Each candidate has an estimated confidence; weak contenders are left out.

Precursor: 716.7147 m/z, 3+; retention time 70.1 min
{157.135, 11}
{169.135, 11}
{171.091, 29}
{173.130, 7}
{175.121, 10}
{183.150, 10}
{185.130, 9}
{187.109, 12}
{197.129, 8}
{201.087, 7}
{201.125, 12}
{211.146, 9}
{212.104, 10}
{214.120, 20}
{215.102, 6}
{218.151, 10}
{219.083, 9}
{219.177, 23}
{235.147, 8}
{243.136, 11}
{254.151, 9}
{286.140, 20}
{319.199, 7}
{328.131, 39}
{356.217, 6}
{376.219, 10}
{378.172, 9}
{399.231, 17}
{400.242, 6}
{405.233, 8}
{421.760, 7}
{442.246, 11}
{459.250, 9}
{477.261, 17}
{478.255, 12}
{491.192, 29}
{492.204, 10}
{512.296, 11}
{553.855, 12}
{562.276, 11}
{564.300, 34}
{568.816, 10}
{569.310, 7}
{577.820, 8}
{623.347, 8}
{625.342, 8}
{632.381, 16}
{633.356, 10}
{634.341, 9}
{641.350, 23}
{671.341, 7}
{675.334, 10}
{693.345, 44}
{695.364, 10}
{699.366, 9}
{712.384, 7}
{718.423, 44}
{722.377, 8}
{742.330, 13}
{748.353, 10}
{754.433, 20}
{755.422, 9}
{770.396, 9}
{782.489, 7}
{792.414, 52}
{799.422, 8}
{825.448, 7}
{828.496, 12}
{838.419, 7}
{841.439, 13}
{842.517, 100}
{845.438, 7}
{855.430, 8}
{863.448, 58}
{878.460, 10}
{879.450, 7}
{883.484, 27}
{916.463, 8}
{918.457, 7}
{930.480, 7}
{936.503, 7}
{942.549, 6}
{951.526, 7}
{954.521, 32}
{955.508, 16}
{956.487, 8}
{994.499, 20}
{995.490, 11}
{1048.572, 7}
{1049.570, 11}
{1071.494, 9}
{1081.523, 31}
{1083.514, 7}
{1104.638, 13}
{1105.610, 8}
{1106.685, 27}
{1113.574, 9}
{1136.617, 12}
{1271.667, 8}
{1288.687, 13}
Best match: K(fo)ELLELEALSMAVESTGTAK (tentative) or (fo)-KELLELEALSMAVESTGTAK (tentative)
Localization is not certain.
Protein match: Major vault protein (MVP, Q14764)
Assigned peaks under the best match:
863.448  y9
792.414  y8
693.345  y7
564.300  y6
954.521  b8
1081.523  y11
883.484  b7
641.350  b5
286.140  b2
754.433  b6
994.499  y10
399.231  b3
477.261  y5
201.125  y2-NH3
1136.617  b10-H2O
442.246  b7²⁺
218.151  y2
568.816  b10-H2O²⁺
675.334  y7-H2O
376.219  y4
459.250  y5-H2O
634.341  b11-H2O²⁺
623.347  b5-H2O
577.820  b10²⁺
569.310  b10-NH3²⁺
936.503  b8-H2O
845.438  y9-H2O
319.199  y3
356.217  ELL internal

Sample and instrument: The sample material stems from Homo sapiens. Protein cleavage by trypsin. How were the spectra acquired? On Q Exactive HF, using HCD.